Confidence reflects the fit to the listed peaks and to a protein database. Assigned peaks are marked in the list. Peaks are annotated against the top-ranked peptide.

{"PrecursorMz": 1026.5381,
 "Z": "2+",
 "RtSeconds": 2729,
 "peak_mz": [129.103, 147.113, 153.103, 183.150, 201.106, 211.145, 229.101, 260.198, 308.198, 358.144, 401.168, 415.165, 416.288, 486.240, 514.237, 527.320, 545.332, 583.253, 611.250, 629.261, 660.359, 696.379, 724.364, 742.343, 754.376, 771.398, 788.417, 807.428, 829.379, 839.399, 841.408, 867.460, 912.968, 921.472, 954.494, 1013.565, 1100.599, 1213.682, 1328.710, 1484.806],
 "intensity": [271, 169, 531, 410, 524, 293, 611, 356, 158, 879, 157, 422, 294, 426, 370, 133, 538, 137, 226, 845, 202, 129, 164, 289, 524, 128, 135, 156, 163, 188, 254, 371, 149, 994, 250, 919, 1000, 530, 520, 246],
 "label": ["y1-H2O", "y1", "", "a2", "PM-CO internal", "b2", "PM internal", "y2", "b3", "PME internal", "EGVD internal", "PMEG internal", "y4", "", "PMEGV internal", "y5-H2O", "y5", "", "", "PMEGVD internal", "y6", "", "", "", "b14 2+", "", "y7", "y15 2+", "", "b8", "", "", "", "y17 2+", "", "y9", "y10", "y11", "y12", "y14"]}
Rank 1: PLPMEGVDISPKQDEGVLK
Match confidence: very strong, 99%
Precursor error: +0.4 ppm
Source protein: Peptidyl-prolyl cis-trans isomerase FKBP4 (FKBP4, Q02790)
Protein's organism: Homo sapiens

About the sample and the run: Sample: Homo sapiens. The experiment used HCD for fragmentation.